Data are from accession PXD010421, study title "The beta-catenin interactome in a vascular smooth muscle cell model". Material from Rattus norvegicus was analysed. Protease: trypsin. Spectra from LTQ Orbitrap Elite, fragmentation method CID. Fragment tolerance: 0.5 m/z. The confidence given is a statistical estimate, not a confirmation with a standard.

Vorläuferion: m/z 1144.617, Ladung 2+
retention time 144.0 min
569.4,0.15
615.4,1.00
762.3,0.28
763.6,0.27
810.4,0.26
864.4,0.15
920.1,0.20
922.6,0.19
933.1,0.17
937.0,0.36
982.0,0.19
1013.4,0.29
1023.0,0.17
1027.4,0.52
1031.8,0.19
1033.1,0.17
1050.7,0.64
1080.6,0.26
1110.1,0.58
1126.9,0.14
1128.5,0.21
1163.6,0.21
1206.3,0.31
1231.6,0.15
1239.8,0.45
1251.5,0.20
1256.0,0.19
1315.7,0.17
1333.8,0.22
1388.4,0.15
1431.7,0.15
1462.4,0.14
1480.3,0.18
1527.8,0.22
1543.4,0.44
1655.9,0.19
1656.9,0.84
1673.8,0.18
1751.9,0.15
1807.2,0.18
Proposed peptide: none found